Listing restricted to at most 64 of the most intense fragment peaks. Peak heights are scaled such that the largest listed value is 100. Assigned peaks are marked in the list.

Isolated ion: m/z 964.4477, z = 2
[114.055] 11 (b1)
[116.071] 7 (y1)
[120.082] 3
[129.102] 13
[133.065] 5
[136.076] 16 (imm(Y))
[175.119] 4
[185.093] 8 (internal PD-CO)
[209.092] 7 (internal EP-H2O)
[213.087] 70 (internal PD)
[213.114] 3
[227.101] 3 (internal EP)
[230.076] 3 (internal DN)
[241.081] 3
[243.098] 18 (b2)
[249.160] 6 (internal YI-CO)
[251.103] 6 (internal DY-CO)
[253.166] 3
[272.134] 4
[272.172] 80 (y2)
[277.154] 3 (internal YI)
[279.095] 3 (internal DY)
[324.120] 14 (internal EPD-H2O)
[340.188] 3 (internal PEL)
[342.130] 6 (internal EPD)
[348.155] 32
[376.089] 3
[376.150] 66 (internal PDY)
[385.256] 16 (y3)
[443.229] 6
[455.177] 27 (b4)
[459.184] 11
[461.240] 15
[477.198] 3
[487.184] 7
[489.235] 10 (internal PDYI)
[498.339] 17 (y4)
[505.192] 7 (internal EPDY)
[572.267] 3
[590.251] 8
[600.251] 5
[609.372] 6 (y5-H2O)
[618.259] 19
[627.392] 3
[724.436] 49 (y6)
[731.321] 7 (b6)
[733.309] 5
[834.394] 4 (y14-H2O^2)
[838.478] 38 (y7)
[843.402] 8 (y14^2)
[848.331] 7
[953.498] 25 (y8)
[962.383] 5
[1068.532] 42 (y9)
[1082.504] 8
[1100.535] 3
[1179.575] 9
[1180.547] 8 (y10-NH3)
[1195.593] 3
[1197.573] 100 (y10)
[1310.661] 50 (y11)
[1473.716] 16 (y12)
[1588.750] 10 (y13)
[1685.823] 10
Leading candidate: (+42.01)-AEPDYIEDDNPELIRP (0.99)
Formula: C84H126N20O32; Explained intensity: 79%; Cleavages seen: 14 of 15; From protein: Protein FAM107B (FAM107B, Q9H098); Protein positions: 2-17; Protein's organism: Homo sapiens; Precursor neutral mass: 1926.881 Da; Order taken from the database: P11-E12

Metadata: The sample was prepared from Homo sapiens. Recorded for this sample: strain: BT245; material: cells; genotype: H3K27M knockout (mutant H3F3A allele disrupted); health: diffuse midline glioma, H3K27-altered; treatment: untreated; medium: tumour stem medium; extract: HLA class I immunoprecipitation (W6/32). The analysis was done without digesting the sample with a protease. For these measurements the instrument was Orbitrap Exploris 480 and fragmentation was done by HCD.